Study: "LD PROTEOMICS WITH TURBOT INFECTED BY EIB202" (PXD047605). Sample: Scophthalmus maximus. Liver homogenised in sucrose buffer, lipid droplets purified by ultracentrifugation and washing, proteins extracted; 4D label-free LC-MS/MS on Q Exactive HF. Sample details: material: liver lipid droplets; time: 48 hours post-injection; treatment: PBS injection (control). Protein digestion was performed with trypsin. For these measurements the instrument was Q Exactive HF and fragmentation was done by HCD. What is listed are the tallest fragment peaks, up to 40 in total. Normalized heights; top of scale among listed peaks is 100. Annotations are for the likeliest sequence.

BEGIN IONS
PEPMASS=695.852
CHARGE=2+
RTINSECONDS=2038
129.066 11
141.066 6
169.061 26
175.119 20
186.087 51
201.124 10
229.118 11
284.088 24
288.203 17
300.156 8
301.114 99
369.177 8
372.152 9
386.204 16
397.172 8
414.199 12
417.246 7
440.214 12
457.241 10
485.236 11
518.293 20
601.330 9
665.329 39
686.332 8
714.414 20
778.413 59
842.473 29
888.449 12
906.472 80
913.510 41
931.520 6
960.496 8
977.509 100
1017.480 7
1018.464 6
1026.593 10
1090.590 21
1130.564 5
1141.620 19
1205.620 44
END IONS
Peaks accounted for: {"y1": 175.119, "y2": 288.203, "y3": 417.246, "y4": 518.293, "y5": 665.329, "y6": 778.413, "y7": 906.472, "y8": 977.509, "y9": 1090.590, "y10": 1205.620, "b2": 186.087, "b3": 301.114, "b4": 414.199, "b5": 485.236, "y5-CH4SO": 601.330, "y6-CH4SO": 714.414, "y7-CH4SO": 842.473, "y8-CH4SO": 913.510, "y9-CH4SO": 1026.593, "y10-CH4SO": 1141.620, "b2-NH3": 169.061, "b3-NH3": 284.088, "b4-NH3": 397.172, "a4": 386.204, "a5": 457.241, "internal DL-CO": 201.124, "internal DL": 229.118, "internal DLA": 300.156}
Putative IDs:
1. GQDLAQLM(+15.99)TEIR, probability 0.99
Mods: oxidation on M8
Chemical formula: C57H99N17O21S
Calculated monoisotopic mass: 1389.6922 Da
Matched intensity: 89%
Cleavages seen: 10 of 11
Precursor neutral mass: 1389.689 Da
Order not fixed by the main ion series: G1-Q2